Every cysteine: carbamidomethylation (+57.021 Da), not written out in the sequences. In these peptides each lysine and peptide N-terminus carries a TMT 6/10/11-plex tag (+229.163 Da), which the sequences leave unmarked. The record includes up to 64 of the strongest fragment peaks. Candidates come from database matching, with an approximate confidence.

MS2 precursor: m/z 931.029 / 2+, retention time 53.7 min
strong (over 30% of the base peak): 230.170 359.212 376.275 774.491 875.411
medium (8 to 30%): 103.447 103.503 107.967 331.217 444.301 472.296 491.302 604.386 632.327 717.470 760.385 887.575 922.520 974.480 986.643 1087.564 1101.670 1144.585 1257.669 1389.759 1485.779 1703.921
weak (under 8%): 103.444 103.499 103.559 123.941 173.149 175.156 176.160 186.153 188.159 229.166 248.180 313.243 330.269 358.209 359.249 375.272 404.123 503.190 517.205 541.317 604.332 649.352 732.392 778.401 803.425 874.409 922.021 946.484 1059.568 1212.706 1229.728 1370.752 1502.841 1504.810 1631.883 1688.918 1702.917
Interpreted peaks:
whole tag: 230.170
a1: 331.217
b1: 359.212
y1-NH3: 359.249
y1: 376.275
int. CQD: 404.123
a2: 444.301
b2: 472.296
y2: 491.302
int. CQDV: 503.190
int. ICQD: 517.205
a3: 604.332
y3: 604.386
b3: 632.327
y4: 717.470
a4: 732.392
b4: 760.385
y5: 774.491
b5: 875.411
y6: 887.575
precursor-H2O++: 922.021
precursor-NH3++: 922.520
a6: 946.484
b6: 974.480
y7: 986.643
a7: 1059.568
b7: 1087.564
y8: 1101.670
b8: 1144.585
y9-NH3: 1212.706
y9: 1229.728
b9: 1257.669
b10: 1370.752
y10: 1389.759
b11: 1485.779
y11: 1502.841
Interpretation: EICQDVLGLLDK
P(correct): 99%
Other candidates: none
Elemental formula: C76[13C]8H143N17[15N]2O25S
Matched intensity: 84%
Measured neutral mass: 1860.043 Da

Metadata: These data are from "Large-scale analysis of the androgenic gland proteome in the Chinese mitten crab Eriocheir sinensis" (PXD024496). Species: Eriocheir sinensis. Sample conditions: material: androgenic gland. Enzymatic digestion was performed using trypsin. Setup: Q Exactive HF, HCD.